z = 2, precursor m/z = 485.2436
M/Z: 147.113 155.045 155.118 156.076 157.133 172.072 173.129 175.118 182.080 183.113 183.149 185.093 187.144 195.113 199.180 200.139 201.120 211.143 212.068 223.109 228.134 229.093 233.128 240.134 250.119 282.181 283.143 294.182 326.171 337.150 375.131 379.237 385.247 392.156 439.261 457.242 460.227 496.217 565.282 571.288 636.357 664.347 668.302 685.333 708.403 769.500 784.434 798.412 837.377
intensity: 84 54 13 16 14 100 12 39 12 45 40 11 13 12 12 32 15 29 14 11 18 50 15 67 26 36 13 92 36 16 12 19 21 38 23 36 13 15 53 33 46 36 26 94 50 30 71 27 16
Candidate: GNINNYFK [very strong]
PTMs: none
Elemental formula: C44H64N12O13
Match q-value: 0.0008
Species: Homo sapiens
Residues the ladder does not order: G1-N2
Fragment ions:
* 147.113 = y1
* 294.182 = y2
* 457.242 = y3
* 571.288 = y4
* 685.333 = y5
* 798.412 = y6
* 172.072 = b2
* 668.302 = y5-NH3
* 155.045 = b2-NH3
* 496.217 = b5-NH3
* 392.156 = int NNY

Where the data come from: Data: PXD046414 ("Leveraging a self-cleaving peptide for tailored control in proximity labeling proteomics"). Sample origin: Homo sapiens. Recorded for this sample: material: cells; extract: streptavidin pull-down of biotinylated proteins. Enzyme: trypsin. Measurements were performed with Q Exactive HF as the instrument. These are deconvoluted peaks, so an ion of higher charge, the precursor included, can appear at its 1+ m/z.